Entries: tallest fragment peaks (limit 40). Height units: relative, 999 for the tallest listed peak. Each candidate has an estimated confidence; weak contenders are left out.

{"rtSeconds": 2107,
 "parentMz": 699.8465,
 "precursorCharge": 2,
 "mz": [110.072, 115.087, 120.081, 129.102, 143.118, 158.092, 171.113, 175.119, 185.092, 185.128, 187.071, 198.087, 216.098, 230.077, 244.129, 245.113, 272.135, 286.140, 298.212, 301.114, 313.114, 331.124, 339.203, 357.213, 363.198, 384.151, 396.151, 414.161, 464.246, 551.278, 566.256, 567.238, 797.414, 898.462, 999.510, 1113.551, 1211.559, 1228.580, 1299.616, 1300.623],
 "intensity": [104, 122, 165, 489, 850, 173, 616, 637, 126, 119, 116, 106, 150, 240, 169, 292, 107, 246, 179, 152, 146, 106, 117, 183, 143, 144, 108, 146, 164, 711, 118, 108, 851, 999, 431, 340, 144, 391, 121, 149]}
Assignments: 175.12 [y1 +R], 363.20 [y3 +ST], 464.25 [y4 +T], 551.28 [y5 +S], 797.41 [y7 +VF], 898.46 [y8 +T], 999.51 [y9 +T], 1113.55 [y10 +N], 1228.58 [y11 +D], 1299.62 [y12 +A], 171.11 [b2 +VA], 286.14 [b3 +D], 158.09 [y1-NH3], 1211.56 [y11-NH3], 143.12 [a2], 187.07 [AD internal], 198.09 [NT-H2O internal], 216.10 [NT internal], 230.08 [DN internal], 301.11 [ADN internal], 313.11 [DNT-H2O internal], 331.12 [DNT internal], 120.08 [imm F], 1300.62 [y12 iso1]
Best candidate: VADNTTVFSTSTR - 99%
Mods: none
Elemental formula: C58H95N17O23
Error: -0.2 ppm
Matched intensity: 76%
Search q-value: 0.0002
Protein match: Aconitate hydratase B (Synpcc7942_0903, Q31PT6)
Position in protein: 768-780
Measured neutral mass: 1397.678 Da

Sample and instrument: Derived from Synechococcus elongatus PCC 7942 = FACHB-805. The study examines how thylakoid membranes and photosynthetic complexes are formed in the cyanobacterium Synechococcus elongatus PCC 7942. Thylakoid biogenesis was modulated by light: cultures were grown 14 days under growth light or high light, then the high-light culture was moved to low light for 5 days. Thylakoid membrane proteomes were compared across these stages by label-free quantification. The sample: strain: PCC 7942; material: isolated thylakoid membranes; genotype: wild type; medium: BG11; treatment: growth light (40 µmol photons m-2 s-1); time: 14 days. Proteins were digested with trypsin. Tandem mass spectra were obtained on Q Exactive.